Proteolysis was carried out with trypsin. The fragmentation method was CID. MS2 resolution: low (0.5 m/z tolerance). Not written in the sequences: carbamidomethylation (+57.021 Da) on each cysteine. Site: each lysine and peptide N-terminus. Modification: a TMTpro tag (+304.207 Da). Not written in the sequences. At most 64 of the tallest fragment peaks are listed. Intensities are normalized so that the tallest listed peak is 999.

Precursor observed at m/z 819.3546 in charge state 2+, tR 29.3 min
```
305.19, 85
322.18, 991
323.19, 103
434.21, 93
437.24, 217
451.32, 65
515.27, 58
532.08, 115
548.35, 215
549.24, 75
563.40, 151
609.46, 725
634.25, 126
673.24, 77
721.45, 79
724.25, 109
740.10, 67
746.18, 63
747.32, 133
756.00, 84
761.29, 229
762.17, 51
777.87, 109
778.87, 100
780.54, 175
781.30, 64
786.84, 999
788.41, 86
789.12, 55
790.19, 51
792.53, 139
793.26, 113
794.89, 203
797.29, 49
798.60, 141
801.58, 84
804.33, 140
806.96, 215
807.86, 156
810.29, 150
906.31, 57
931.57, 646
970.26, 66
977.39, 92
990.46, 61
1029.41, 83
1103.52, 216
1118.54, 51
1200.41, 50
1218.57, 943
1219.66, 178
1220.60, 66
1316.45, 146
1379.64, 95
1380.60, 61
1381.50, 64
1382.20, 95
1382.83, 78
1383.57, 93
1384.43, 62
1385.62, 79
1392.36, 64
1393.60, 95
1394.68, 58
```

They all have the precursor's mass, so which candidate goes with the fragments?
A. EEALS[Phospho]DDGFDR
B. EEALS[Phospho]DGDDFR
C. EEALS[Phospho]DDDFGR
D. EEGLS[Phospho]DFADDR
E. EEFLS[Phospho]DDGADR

Candidate B. For the b and y ions, the match counts are 9 for A, 11 for B, 8 for C, 2 for D and 4 for E.

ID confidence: firm, 99%
Marked peaks: 322.18 (y2), 437.24 (y3), 609.46 (y5), 724.25 (y6), 434.21 (b1), 563.40 (b2), 634.25 (b3), 747.32 (b4), 1029.41 (b6), 1316.45 (b9), 793.26 (y7-H3PO4), 906.31 (y8-H3PO4), 977.39 (y9-H3PO4), 931.57 (b6-H3PO4), 1103.52 (b8-H3PO4), 1218.57 (b9-H3PO4), 305.19 (y2-NH3 or y5++), 810.29 (p-H2O++), 1219.66 (b9-H3PO4 M+1)